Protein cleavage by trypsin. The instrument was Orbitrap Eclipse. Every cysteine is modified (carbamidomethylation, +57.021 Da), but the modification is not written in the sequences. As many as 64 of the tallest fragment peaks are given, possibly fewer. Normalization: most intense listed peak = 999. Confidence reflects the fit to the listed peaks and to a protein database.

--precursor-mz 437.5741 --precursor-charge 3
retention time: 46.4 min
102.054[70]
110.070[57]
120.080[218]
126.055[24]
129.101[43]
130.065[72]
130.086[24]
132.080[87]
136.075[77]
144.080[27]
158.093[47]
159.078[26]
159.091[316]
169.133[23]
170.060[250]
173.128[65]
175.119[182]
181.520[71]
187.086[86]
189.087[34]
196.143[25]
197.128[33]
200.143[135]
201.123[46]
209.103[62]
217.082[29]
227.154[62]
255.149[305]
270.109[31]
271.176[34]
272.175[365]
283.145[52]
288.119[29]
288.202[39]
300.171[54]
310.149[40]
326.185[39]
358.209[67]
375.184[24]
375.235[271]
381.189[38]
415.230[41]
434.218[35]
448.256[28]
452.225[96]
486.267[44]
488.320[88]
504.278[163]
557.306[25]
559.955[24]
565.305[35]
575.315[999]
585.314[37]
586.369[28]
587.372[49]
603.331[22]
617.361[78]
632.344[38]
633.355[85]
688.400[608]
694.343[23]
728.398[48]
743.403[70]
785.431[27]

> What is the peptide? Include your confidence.
AHTAALEELSIR
Reliability: 0.99
Could also be: none

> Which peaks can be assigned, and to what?
102.05: immonium E; 110.07: immonium H; 158.09: y(1)-NH3; 175.12: y(1); 209.10: b(2); 271.18: y(2)-NH3; 288.20: y(2); 310.15: b(3); 358.21: y(3)-NH3; 375.24: y(3); 381.19: b(4); 434.22: b(5)-H2O; 452.23: b(5); 488.32: y(4); 565.31: b(6); 617.36: y(5); 694.34: b(7); 728.40: y(6)-H2O